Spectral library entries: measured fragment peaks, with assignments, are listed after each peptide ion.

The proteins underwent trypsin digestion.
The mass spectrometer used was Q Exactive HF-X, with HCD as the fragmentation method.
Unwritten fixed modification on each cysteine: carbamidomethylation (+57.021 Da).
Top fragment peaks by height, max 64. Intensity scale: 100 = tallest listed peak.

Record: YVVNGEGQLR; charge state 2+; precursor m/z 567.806
110.07	12	?
120.08	10	?
129.10	76	?
130.09	21	?
136.08	74	imm. Y
147.11	30	?
157.14	6	?
159.08	28	?
175.12	10	y1
187.07	33	?
197.17	5	?
201.13	5	?
214.12	5	?
219.15	9	?
228.14	9	?
235.15	100	a2
248.16	6	?
260.20	8	?
262.09	9	?
263.14	52	b2
265.12	8	?
275.18	11	?
275.21	13	?
300.16	8	?
346.21	20	?
369.18	5	?
418.21	9	?
434.24	7	?
447.26	6	?
457.25	5	?
473.29	16	y4
475.26	25	?
548.31	22	?
551.28	5	?
559.32	13	?
574.33	25	?
602.33	6	y5
647.39	5	?
657.37	7	?
659.36	27	y6
704.40	11	?
721.36	17	?
754.38	5	?
756.38	8	y7-NH3
771.41	30	?
773.40	53	y7
791.43	10	?
800.37	16	?
818.38	6	?
835.41	52	?
844.47	5	?
846.37	5	?
855.44	8	y8-NH3
872.47	70	y8
875.46	6	?
877.43	5	?
884.49	5	?
891.46	5	?
892.46	13	?
893.47	19	?
934.50	6	?
948.50	6	?
971.54	5	y9
1006.55	14	?
Assignment confidence: 0.99